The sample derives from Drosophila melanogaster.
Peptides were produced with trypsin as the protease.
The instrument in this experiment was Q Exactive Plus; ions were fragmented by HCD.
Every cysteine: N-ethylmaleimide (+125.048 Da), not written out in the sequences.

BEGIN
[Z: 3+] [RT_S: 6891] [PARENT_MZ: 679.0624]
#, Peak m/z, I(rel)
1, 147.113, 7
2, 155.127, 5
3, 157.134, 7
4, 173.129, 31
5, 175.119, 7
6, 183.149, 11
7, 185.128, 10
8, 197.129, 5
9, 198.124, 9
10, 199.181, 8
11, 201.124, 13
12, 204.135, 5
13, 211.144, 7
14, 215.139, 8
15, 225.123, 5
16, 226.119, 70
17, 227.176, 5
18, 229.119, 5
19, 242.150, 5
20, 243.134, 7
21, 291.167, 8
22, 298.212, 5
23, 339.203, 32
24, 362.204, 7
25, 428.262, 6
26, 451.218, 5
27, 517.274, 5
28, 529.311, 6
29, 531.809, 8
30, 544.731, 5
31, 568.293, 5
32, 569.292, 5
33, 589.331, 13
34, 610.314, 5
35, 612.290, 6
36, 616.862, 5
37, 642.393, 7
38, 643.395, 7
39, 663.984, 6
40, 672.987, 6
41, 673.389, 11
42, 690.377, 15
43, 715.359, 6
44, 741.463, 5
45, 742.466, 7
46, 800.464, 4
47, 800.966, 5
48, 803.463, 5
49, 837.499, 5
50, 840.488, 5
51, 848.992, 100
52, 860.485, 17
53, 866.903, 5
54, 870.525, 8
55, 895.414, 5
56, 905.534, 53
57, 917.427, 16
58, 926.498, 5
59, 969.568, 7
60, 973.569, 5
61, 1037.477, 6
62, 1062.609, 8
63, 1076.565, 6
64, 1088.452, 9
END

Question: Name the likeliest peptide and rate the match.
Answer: PQLPPRPYIIGLTGGIASGK (secure)

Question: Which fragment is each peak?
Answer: y17++ (848.992), b2+ (226.119), y18++ (905.534), b3+ (339.203), y10+ (860.485), y8+ (690.377), y7+ (589.331), internal LP-CO (183.149), parent-NH3+++ (673.389), internal IA (185.128), a2+ (198.124), internal II-CO (199.181), b9+ (1062.609), b9++ (531.809), internal LT (215.139), y3+ (291.167), y19++ (969.568), y1+ (147.113), internal LP (211.144), internal IA-CO (157.134), y4+ (362.204), y16++ isotope (800.966), y2+ (204.135), internal QL (242.150), internal II (227.176), y11+ (973.569), b11++ (616.862), internal LT-H2O (197.129), b16++ (837.499), y9+ (803.463), y16++ (800.464)

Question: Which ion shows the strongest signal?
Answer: The identity of the m/z 848.992 peak is y17++: the last 17 residues (PPRPYIIGLTGGIASGK), charge 2+.